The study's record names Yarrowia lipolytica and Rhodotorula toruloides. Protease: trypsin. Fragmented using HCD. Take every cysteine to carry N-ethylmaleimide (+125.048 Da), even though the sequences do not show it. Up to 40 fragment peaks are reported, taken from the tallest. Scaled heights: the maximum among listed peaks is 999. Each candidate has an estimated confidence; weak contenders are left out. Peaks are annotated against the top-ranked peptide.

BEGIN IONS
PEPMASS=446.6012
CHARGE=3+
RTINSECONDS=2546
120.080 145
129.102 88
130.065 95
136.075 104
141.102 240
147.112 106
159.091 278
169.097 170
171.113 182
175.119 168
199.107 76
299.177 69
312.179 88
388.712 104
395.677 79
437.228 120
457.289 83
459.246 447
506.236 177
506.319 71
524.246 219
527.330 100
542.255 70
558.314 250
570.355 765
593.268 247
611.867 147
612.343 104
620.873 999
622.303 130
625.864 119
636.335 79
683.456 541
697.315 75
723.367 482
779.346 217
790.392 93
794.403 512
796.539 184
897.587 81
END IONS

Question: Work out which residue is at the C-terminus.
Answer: K, lysine.

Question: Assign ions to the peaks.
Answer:
mz,ion
147.112,y(1)
457.289,y(4)
683.456,y(6)
796.539,y(7)
897.587,y(8)
506.319,y(9)^2
620.873,y(12)^2
199.107,b(2)
542.255,b(6)
129.102,y(1)-18
611.867,y(12)-18^2
524.246,b(6)-18
171.113,a(2)

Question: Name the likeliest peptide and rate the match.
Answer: PTGANTLLLRGPK - 99%

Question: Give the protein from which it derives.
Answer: 60S ribosomal protein l18 (Rt10032_c12g4689, A0A511KJW4, Rhodotorula toruloides), residues 155 to 167; number of other genes with the same peptide: 2.

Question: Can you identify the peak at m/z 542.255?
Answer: The annotation at m/z 542.255 is b(6), which stands for the first 6 residues (PTGANT), charge 1+.

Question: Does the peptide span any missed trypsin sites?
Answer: No cut occurred after R10, so the count is 1.

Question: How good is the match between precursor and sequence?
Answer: Taking 446.6015 as the calculated m/z, the error equals -0.7 ppm.